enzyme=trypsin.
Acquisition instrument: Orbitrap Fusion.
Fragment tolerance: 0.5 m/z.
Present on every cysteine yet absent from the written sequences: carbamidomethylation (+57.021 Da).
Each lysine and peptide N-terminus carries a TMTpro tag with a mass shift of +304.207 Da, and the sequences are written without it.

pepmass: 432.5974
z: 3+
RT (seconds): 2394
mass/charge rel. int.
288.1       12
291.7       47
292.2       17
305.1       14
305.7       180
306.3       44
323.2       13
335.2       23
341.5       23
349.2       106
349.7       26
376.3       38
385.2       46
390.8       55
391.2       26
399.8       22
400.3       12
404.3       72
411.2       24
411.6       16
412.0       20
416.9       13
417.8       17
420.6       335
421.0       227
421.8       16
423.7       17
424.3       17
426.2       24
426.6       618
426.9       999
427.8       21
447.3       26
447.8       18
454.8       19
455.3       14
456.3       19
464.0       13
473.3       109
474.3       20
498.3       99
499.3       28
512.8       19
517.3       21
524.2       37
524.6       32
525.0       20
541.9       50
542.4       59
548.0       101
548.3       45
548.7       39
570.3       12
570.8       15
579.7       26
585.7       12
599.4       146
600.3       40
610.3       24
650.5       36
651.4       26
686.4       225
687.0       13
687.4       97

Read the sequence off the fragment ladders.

The precursor appears at m/z 432.5974 with charge 3+; its neutral mass is 1294.770 Da.

y ladder from the C-terminus, baseline water + proton = 19.018:
y ion 385.2: +366.2 = an unresolved gap
y ion 498.3: +113.1 = L/I
y ion 599.4: +101.1 = T
y ion 686.4: +87.0 = S
Subtract the last y ion from the whole peptide (MH+): 609.4 = an unresolved gap

b ladder from the N-terminus, baseline proton = 1.007:
b1 376.3: +375.3 = A with the terminal +304.21
b2 473.3: +97.0 = P
b3 610.3: +137.0 = H

Reading, N- to C-terminus: APHSTL[366.2] (unresolved stretches are given as masses). Each L may be isoleucine.

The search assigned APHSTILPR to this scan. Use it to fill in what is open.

366.2 Da is LPR, whose residues add up to 366.238.
Total: 1294.768 Da calculated, 1294.770 Da from the precursor.

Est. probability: 99%
Matched peaks: b3^2+ 305.7 | b4^2+ 349.2 | b1 376.3 | y3 385.2 | b5^2+ 399.8 | p-18^3+ 426.9 | b2 473.3 | b2 isotope 474.3 | y4 498.3 | y4 isotope 499.3 | y5 599.4 | y5 isotope 600.3 | b3 610.3 | y6 686.4